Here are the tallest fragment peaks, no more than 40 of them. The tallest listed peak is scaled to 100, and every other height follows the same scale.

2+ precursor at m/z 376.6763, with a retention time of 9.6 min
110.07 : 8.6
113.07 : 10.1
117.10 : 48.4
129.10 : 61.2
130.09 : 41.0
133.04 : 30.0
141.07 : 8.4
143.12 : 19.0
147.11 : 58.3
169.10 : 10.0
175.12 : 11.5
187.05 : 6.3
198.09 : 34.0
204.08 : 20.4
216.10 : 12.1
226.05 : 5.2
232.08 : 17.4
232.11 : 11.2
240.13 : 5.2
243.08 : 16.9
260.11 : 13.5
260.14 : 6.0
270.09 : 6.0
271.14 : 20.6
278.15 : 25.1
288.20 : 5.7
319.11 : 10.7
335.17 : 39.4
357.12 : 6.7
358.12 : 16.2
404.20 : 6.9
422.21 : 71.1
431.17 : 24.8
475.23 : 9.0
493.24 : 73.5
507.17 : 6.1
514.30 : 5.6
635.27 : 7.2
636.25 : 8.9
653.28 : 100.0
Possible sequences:
1. VC(cam)ASGMK [0.99]
Calculated monoisotopic mass: 751.3357 Da
Error: +3.1 ppm
Intensity explained: 73%
Cleavages seen: 6 of 6
Neutral mass: 751.338 Da
Residues the ladder does not order: none
Identified fragments: 147.11 is y_1 +K, 278.15 is y_2 +M, 335.17 is y_3 +G, 422.21 is y_4 +S, 493.24 is y_5 +A, 653.28 is y_6 +C(cam), 260.11 is b_2 +VC(cam), 129.10 is y_1-H2O, 130.09 is y_1-NH3, 260.14 is y_2-H2O, 404.20 is y_4-H2O, 475.23 is y_5-H2O, 635.27 is y_6-H2O, 636.25 is y_6-NH3, 232.11 is a_2, 198.09 is internal ASG-H2O, 204.08 is internal C(cam)A-CO, 216.10 is internal ASG, 232.08 is internal C(cam)A, 319.11 is internal C(cam)AS, 133.04 is imm C(cam)

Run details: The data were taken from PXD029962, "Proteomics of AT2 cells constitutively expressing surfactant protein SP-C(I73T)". The sample analysed here came from Mus musculus. Sample details: strain: C57BL/6J; material: isolated lung alveolar type 2 cells; genotype: wild type (WT/CreERT). enzyme=trypsin. These are HCD spectra acquired on Q Exactive HF.